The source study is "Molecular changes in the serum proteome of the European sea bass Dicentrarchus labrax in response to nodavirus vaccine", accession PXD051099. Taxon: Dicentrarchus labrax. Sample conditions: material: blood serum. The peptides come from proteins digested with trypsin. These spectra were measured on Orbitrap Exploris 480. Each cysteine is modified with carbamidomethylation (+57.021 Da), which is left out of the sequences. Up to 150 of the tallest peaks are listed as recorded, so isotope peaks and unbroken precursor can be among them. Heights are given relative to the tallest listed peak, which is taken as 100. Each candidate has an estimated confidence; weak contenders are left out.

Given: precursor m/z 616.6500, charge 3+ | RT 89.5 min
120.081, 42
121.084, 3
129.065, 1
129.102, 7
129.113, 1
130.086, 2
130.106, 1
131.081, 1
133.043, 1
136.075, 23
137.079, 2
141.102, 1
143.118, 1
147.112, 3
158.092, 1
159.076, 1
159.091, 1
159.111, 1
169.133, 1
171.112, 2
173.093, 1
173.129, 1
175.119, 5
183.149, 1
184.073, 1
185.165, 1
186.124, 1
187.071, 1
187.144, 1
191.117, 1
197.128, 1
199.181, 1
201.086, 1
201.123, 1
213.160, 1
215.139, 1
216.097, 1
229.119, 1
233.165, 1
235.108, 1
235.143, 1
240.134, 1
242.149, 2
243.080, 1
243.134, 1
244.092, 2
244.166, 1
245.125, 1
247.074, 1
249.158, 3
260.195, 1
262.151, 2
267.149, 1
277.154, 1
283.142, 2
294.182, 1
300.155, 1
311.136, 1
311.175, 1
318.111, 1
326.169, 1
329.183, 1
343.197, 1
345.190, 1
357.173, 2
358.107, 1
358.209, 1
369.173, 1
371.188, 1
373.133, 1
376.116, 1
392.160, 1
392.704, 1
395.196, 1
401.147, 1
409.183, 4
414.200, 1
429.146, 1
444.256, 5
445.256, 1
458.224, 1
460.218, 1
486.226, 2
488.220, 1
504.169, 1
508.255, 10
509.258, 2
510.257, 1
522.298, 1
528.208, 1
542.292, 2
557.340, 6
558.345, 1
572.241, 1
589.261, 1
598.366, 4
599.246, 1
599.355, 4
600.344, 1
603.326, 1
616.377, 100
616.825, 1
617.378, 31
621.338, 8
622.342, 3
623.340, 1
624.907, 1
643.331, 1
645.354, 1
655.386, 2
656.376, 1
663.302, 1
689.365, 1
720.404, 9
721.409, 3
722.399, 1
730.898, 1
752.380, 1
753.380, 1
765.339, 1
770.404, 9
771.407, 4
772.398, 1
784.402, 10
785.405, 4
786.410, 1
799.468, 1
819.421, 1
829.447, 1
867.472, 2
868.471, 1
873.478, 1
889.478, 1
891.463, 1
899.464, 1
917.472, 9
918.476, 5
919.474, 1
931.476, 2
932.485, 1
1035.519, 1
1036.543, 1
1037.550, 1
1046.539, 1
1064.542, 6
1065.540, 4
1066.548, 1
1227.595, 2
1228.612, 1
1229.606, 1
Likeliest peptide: KGQEVLDFFYLVM(+15.99)SR
ID confidence: near certain
PTMs: oxidation on M13; Precursor error: -0.3 ppm; Share of listed intensity explained: 48%; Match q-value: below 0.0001; Species: Dicentrarchus labrax
Matched peaks:
| m/z | ion |
|---|---|
| 120.081 | imm. F |
| 136.075 | imm. Y |
| 508.255 | y4 |
| 784.402 | y6 |
| 770.404 | b7 |
| 917.472 | b8 |
| 720.404 | y6-CH4SO |
| 621.338 | y5 |
| 1064.542 | b9 |
| 557.340 | y5-CH4SO |
| 444.256 | y4-CH4SO |
| 175.119 | y1 |
| 918.476 | b8+i |
| 409.183 | y3 |
| 1065.540 | b9+i |
| 771.407 | b7+i |
| 785.405 | y6+i |
| 121.084 | imm. F+i |
| 721.409 | y6-CH4SO+i |
| 622.342 | y5+i |
| 249.158 | int. YL-CO |
| 1227.595 | b10 |
| 509.258 | y4+i |
| 283.142 | int. FY-CO |
| 867.472 | y7-CH4SO |
| 542.292 | b5 |
| 137.079 | imm. Y+i |
| 262.151 | y2 |
| 931.476 | y7 |
| 229.119 | int. EV |
| 786.410 | y6+2i |
| 201.123 | int. EV-CO |
| 345.190 | y3-CH4SO |
| 185.165 | int. VL-CO |
| 558.345 | y5-CH4SO+i |
| 510.257 | y4+2i |
| 919.474 | b8+2i |
| 311.175 | y5²⁺ |
| 445.256 | y4-CH4SO+i |
| 213.160 | int. VL |
| 1066.548 | b9+2i |
| 623.340 | y5+2i |
| 277.154 | int. YL |
| 889.478 | a8 |
| 868.471 | y7-CH4SO+i |
| 392.160 | y3-NH3 |
| 392.704 | y6²⁺ |
| 1037.550 | a9+i |
| 1046.539 | b9-H2O |
| 899.464 | b8-H2O |
| 245.125 | y2-NH3 |
| 1036.543 | a9 |
| 129.113 | imm. R |
| 158.092 | y1-NH3 |
| 311.136 | int. FY |
| 932.485 | y7+i |
| 603.326 | y5-H2O |
| 186.124 | b2 |
| 414.200 | int. GQEV |